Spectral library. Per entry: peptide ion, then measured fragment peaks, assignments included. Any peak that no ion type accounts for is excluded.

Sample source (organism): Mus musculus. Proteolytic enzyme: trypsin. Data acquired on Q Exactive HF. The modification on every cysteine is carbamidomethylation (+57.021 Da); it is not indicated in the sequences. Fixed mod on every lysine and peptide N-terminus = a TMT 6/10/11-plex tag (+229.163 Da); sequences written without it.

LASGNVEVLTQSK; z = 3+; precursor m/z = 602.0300
```text
[672.39, 100] "b5"
[230.17, 97] "tag ion"
[376.28, 68] "y1"
[900.50, 65] "b7"
[463.31, 52] "y2"
[771.46, 35] "b6"
[692.42, 29] "y4"
[343.25, 26] "b1"
[558.34, 23] "b4"
[102.06, 20] "E immonium"
[591.37, 19] "y3"
[414.29, 13] "b2"
[101.07, 11] "Q immonium"
[574.34, 11] "y3-NH3"
[644.39, 11] "a5"
[743.46, 11] "a6"
[501.32, 10] "b3"
```
Certainty: 90%

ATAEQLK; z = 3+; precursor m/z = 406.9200
```text
[376.28, 100] "y1"
[402.25, 64] "b2"
[473.29, 63] "b3"
[489.36, 40] "y2"
[230.17, 37] "tag ion"
[602.34, 34] "b4"
[301.21, 29] "b1"
[102.06, 27] "E immonium"
[445.30, 25] "a3"
[574.34, 16] "a4"
[101.07, 15] "Q immonium"
[384.24, 15] "b2-H2O"
[600.39, 14] "y3-NH3"
[374.26, 13] "a2"
[273.21, 10] "a1"
[455.28, 8] "b3-H2O"
[730.39, 6] "b5"
[702.40, 4] "a5"
[617.42, 3] "y3"
[359.25, 2] "y1-NH3"
[358.27, 2] "y1-H2O"
```
Certainty: 99%

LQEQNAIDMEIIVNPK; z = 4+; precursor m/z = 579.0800
```text
[473.33, 100] "y2"
[376.28, 60] "y1"
[230.17, 46] "tag ion"
[471.31, 42] "b2"
[343.25, 33] "b1"
[600.36, 31] "b3"
[728.42, 24] "b4"
[376.12, 23] "int. DME"
[587.37, 21] "y3"
[842.46, 18] "b5"
[913.50, 18] "b6"
[219.08, 18] "int. DM-CO"
[247.07, 17] "int. DM"
[237.17, 14] "y2++"
[686.44, 14] "y4"
[102.06, 13] "E immonium"
[489.20, 11] "int. IDME"
[1141.61, 11] "b8"
[261.09, 11] "int. ME"
[104.05, 9] "M immonium"
[572.36, 9] "a3"
[229.12, 9] "int. ID"
[315.26, 7] "a1"
[101.07, 7] "Q immonium"
```
Certainty: 99%